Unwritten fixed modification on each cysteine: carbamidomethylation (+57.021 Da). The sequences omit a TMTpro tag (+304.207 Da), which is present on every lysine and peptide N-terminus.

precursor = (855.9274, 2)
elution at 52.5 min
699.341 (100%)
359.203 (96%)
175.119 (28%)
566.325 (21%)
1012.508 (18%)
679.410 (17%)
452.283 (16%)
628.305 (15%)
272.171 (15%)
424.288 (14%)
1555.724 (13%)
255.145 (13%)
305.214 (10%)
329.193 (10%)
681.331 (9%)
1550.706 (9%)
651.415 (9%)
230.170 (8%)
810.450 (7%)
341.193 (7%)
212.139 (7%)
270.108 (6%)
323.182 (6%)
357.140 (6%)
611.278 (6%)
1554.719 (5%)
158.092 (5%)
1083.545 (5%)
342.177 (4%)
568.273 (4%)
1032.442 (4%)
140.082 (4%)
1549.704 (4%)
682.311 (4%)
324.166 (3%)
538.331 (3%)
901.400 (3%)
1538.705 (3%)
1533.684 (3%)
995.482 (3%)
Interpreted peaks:
mz,ion
175.119,y1 +R
272.171,y2 +P
359.203,y3 +S
628.305,y6 +PGD
699.341,y7 +A
901.400,y9 +SD
1032.442,y10 +M
452.283,b1 +F
566.325,b2 +N
679.410,b3 +L
810.450,b4 +M
1012.508,b6 +SD
1083.545,b7 +A
158.092,y1-NH3
255.145,y2-NH3
341.193,y3-H2O
342.177,y3-NH3
611.278,y6-NH3
681.331,y7-H2O
682.311,y7-NH3
995.482,b6-NH3
424.288,a1
538.331,a2
651.415,a3
270.108,int(PGD)
357.140,int(PGDS)
305.214,cleaved tag
ID: FNLMSDAPGDSPR (prob. 99%)
Modifications: only the fixed ones; Molecular formula: C67[13C]7H116N18[15N]2O24S; Monoisotopic mass: 1709.8368 Da; Precursor error: +2.0 ppm; Intensity explained: 85%

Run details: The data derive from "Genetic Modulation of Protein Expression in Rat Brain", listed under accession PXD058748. The sample originates from Rattus norvegicus. Proteolysis: trypsin. Instrument: Orbitrap Fusion (fragmentation by HCD).